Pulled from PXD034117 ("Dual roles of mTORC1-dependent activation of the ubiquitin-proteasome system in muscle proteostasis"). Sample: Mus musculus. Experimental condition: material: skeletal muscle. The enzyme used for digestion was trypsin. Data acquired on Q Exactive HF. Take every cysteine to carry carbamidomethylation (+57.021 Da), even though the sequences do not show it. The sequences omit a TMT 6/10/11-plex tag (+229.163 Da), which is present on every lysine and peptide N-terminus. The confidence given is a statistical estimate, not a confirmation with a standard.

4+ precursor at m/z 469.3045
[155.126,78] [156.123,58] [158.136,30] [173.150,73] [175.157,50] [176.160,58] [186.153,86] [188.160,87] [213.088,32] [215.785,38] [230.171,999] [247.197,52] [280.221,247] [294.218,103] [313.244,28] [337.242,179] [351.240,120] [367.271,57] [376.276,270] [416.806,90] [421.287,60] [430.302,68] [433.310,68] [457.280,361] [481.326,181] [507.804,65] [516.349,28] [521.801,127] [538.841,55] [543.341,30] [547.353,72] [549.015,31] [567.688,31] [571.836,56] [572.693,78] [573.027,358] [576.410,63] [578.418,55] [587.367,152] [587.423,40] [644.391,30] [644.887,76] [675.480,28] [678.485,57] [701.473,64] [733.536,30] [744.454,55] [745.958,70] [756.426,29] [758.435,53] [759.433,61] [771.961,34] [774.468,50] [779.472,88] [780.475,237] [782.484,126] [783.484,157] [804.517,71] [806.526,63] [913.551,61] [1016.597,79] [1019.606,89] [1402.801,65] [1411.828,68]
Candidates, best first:
1) KNPDEVKK (0.99)
Mods: only the fixed ones; Molecular formula: C73[13C]16H152N16[15N]4O22; Calculated mass: 1873.1808 Da; Mass error: +4.3 ppm; Intensity explained: 42%; Cleavages seen: 7 of 7; Source protein: Parvalbumin alpha (Pvalb, P32848); Position in protein: 39-46; Species: Mus musculus; Observed mass: 1873.189 Da; Stretches of unproven order: none
Ion assignments: 230.171 is cleaved tag, 294.218 is b1²⁺, 351.240 is b2²⁺, 367.271 is y2²⁺, 376.276 is y1, 416.806 is y3²⁺, 457.280 is b4²⁺, 481.326 is y4²⁺, 521.801 is b5²⁺, 538.841 is y5²⁺, 587.367 is y6²⁺, 587.423 is b1, 644.391 is y7²⁺, 701.473 is b2, 733.536 is y2, 913.551 is b4